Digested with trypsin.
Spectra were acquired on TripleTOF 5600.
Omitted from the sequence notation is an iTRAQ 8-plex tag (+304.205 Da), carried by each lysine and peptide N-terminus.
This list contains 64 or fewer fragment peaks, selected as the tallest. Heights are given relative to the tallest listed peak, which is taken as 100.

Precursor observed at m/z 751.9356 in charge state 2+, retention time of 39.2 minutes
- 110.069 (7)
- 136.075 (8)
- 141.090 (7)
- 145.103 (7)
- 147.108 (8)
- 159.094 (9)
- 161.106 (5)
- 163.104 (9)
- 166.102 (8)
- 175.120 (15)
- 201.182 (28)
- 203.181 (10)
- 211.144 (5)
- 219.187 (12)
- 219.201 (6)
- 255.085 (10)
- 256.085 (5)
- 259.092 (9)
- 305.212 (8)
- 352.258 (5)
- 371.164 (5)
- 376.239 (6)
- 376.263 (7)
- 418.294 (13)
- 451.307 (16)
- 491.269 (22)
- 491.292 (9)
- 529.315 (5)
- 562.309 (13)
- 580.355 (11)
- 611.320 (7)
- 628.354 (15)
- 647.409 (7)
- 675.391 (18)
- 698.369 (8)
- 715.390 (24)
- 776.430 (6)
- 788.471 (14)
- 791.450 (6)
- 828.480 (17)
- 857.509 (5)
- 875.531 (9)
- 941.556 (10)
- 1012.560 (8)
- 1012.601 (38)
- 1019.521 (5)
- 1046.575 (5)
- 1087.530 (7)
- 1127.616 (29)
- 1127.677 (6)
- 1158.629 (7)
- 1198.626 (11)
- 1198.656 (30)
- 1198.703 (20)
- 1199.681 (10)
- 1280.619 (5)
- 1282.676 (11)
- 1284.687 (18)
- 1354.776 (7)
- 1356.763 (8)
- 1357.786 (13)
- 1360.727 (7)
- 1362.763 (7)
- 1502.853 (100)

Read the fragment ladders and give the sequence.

The precursor ion (m/z 751.9356, charge 2+) has a neutral mass of 1501.857 Da.

y ions read from the C-terminal end; the starting point is water plus a proton (19.018):
y1 175.120: +156.102 = R
y? 628.354: +453.234 = a gap, not read here
y? 715.390: +87.036 = S
y? 828.480: +113.090 = L/I
y? 941.556: +113.076 = L/I
y? 1012.601: +71.045 = A
y? 1127.616: +115.015 = D
Beyond the last y ion, up to the whole peptide (MH+): 375.25 = A with the terminal +304.21

Start at 1.007 (a proton) and follow the b series from the N-terminus:
b2 491.269: +490.262 = a gap, perhaps A + D, or E + G, after taking off the terminal +304.21
b3 562.309: +71.040 = A
b4 675.391: +113.082 = L/I
b5 788.471: +113.080 = L/I
b? 1158.629: +370.158 = a gap, not read here
Last b ion to whole peptide (MH+, less water): 326.22 = a gap, not read here

b 1158.629 plus y 628.354 differs from the neutral mass plus two protons by 283.11 = a gap, not read here
b 1158.629 plus y 175.120 differs from the neutral mass plus two protons by 170.12 = a gap, perhaps A + V, or G + L/I

The steps fix ADALLS<gap 283.11><gap 170.12>R, where a mass stands for residues that they leave open. L stands for leucine or isoleucine, which have the same mass.

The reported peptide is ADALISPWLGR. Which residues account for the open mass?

Gap 283.11 -> PW (283.132)
Gap 170.12 -> LG (170.106)
Its calculated mass is 1501.856 Da, and the precursor gives 1501.857.

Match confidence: confident
Ion assignments:
ion	m/z
prec	1502.853
y9	1012.601
y10	1127.616
y6	715.390
b2	491.269
b4	675.391
y7	828.480
y1	175.120
y5	628.354
b5	788.471
b3	562.309
y8	941.556
b6	875.531
immonium W	159.094
tag ion	305.212
y6-NH3	698.369
y5-NH3	611.320
b8	1158.629
b6-H2O	857.509